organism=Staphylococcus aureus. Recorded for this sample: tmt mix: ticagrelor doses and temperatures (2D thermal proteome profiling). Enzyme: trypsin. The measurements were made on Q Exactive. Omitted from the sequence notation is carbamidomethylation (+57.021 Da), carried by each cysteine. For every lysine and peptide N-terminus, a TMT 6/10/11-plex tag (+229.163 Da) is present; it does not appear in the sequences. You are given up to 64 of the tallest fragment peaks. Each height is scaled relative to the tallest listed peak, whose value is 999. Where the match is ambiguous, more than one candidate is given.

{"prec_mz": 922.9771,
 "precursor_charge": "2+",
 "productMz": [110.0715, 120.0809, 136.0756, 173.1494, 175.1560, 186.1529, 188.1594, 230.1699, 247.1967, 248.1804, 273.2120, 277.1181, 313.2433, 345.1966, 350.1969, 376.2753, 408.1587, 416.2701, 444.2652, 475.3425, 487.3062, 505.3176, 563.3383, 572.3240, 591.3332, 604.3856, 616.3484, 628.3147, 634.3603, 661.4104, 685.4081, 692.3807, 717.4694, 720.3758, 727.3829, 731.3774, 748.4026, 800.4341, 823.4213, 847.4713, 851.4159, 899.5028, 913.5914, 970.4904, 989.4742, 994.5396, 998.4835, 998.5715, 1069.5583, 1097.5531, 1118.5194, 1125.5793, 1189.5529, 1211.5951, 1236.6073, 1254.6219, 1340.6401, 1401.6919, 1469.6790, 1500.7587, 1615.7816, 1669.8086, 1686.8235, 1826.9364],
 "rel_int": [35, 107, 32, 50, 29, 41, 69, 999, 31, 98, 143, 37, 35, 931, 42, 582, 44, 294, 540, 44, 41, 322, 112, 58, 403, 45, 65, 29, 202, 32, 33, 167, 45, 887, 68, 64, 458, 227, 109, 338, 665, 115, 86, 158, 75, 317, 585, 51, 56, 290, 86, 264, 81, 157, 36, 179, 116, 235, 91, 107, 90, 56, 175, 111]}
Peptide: DVFEMFVNEEK, probability 99%
Chemical formula: C78[13C]8H131N15[15N]2O25S; Precursor mass error: -1.9 ppm; Protein: Protein translocase subunit SecA 2 (secA2, Q99QY9); Location: 642-652; Order not shown by the fragments: none
Peaks accounted for: 376.28: y1; 505.32: y2; 634.36: y3; 748.40: y4; 847.47: y5; 994.54: y6; 1125.58: y7; 1254.62: y8; 1401.69: y9; 1500.76: y10; 345.20: b1; 444.27: b2; 591.33: b3; 720.38: b4; 851.42: b5; 998.48: b6; 1097.55: b7; 1211.60: b8; 1340.64: b9; 1469.68: b10; 487.31: y2-H2O; 616.35: y3-H2O; 731.38: y4-NH3; 1236.61: y8-H2O; 416.27: a2; 563.34: a3; 692.38: a4; 823.42: a5; 970.49: a6; 1069.56: a7; 277.12: internal FE; 408.16: internal FEM; 120.08: imm. F; 230.17: intact tag